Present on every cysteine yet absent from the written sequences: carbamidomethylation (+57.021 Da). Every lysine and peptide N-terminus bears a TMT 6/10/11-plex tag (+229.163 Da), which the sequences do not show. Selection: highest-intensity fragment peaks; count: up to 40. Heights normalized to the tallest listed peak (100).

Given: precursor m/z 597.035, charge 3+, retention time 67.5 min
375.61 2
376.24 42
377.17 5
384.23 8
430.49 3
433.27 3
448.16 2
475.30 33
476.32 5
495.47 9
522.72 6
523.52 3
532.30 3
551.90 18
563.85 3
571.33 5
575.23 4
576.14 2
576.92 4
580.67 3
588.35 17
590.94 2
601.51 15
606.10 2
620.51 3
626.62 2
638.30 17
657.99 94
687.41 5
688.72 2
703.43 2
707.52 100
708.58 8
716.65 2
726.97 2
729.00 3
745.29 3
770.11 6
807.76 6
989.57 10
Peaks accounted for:
y1 376.24
y1 13C 377.17
y2 475.30
y2 13C 476.32
b7²⁺ 495.47
b8²⁺ 551.90
y3-NH3 571.33
y3 588.35
b9²⁺ 601.51
b10²⁺ 657.99
y4 687.41
b11²⁺ 707.52
b7 989.57
First choice: ISGEIMELVLVK - high, 99%
Theoretical neutral mass: 1788.0836 Da; Share of listed intensity explained: 77%; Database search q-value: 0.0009; Protein match: Intermembrane lipid transfer protein VPS13C (VPS13C, Q709C8); Location: 2706-2717; Precursor neutral mass: 1788.083 Da

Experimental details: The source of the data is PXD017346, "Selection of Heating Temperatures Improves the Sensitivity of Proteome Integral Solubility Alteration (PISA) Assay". organism=Homo sapiens. Experimental condition: material: cell line lysate. The protease used was trypsin. Acquisition details: instrument Orbitrap Fusion, fragmentation CID. The fragment scans are low resolution (about ±0.5 m/z).